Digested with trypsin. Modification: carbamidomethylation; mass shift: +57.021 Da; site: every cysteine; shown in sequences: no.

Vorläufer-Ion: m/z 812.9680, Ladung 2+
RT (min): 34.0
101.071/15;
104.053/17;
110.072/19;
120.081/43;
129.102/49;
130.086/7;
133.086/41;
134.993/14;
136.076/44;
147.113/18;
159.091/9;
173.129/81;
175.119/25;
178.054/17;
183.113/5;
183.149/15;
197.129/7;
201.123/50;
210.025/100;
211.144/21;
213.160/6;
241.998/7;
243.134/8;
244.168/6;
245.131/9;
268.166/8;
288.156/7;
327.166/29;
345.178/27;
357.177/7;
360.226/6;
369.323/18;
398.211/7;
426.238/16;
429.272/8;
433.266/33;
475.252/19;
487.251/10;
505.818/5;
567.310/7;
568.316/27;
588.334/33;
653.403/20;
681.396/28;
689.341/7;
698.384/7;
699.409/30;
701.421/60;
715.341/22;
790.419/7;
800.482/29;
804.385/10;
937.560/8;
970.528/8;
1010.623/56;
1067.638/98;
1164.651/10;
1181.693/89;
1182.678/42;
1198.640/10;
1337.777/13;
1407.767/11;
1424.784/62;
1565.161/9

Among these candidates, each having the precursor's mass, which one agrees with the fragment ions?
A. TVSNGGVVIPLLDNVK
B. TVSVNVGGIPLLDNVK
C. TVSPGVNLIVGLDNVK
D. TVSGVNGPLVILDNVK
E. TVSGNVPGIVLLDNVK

D - TVSGVNGPLVILDNVK.

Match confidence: firm
Assigned peaks: 1067.638 y10 | 1181.693 y11 | 173.129 a2 | 701.421 y6 | 1010.623 y9 | 201.123 b2 | 129.102 y1-18 | 588.334 y5 | 800.482 y7 | 327.166 b4-18 | 345.178 b4 | 211.144 int PL | 475.252 y4 | 147.113 y1 | 426.238 b5-18 | 183.149 int PL-28 | 1337.777 y13 | 1407.767 y14-17 | 1164.651 y11-17 | 268.166 int GPL | 130.086 y1-17 | 288.156 b3 | 213.160 int LV | 360.226 y3 | 505.818 y9^2 | 183.113 b2-18